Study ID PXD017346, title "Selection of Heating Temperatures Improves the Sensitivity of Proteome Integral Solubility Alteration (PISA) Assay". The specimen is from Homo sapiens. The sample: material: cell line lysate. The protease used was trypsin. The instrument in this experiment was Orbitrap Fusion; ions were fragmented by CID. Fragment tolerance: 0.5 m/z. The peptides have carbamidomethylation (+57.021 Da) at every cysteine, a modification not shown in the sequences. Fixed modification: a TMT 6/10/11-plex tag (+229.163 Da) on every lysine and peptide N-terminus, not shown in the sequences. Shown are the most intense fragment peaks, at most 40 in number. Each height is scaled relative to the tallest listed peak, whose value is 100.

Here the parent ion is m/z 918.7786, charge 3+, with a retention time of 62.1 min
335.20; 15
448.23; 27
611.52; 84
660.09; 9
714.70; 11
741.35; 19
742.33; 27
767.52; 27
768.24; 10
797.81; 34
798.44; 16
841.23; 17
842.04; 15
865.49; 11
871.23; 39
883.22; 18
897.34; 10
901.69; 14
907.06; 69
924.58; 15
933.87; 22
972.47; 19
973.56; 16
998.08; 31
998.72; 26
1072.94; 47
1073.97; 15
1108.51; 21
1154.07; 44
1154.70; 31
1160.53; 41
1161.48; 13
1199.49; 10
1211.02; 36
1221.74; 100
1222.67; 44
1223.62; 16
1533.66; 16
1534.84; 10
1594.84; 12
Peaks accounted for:
  335.20 y2
  742.33 y5
  871.23 y6
  972.47 y7
  1160.53 y9
  1533.66 y12
  767.52 y12^2
  1108.51 b8
  1221.74 b9
  660.09 b10^2
  741.35 b11^2
  1594.84 b12
  797.81 b12^2
  841.23 b13^2
  1072.94 b17^2
  1211.02 b19^2
  883.22 b14-H2O^2
  998.08 b16-H2O^2
  448.23 y3 or b2
  611.52 b9^2 or y4
  1154.07 y19^2 or b18^2
  1161.48 y9 M+1
  1222.67 b9 M+1
  1534.84 y12 M+1
ID: AFSSEIEDLPYLSTTEMYLCR (prob. 99%)
Formula: C119[13C]4H189N26[15N]O40S2
Matched intensity: 71%
Backbone bonds with an ion: 11 of 20
Organism: Homo sapiens